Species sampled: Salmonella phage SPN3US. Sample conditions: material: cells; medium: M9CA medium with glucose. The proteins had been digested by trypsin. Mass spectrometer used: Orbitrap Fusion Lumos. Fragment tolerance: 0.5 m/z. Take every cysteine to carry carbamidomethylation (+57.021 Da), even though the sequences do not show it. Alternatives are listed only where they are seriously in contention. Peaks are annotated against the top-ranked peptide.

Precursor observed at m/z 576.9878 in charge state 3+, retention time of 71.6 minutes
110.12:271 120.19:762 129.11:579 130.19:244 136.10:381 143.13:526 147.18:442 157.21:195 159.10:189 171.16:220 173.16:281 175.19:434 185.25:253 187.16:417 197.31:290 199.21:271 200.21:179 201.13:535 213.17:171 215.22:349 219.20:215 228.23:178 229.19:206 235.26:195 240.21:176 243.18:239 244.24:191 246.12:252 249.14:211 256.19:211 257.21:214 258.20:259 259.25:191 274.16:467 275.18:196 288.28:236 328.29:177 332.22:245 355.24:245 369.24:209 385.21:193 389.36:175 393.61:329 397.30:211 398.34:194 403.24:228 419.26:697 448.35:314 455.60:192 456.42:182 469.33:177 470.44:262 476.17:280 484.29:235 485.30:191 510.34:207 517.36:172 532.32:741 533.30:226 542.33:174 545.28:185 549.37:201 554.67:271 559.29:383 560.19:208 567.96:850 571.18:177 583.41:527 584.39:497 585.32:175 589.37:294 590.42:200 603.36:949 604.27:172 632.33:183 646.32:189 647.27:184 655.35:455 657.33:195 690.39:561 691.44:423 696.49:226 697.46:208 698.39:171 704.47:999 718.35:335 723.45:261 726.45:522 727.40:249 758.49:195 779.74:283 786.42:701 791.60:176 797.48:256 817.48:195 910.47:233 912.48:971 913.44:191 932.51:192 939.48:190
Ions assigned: 129.11 -> y1-H2O | 147.18 -> y1 | 257.21 -> y2-H2O | 258.20 -> y2-NH3 | 275.18 -> y2 | 328.29 -> b6(2+) | 332.22 -> y3 | 355.24 -> b3 | 419.26 -> y4 | 532.32 -> y5 | 533.30 -> y5+i | 603.36 -> y6 | 604.27 -> y6+i | 655.35 -> b6 | 704.47 -> y7 | 726.45 -> b7 | 727.40 -> b7+i | 797.48 -> b8 | 817.48 -> y8 | 912.48 -> b9 | 913.44 -> b9+i | 932.51 -> y9
Top candidate: KLLDNAAADLTAISGQK (0.99)
Mods: none
Elemental formula: C74H129N21O26
Precursor error: -0.1 ppm
Explained intensity: 30%
Bond coverage: 12 of 16
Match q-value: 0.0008
Neutral mass: 1727.942 Da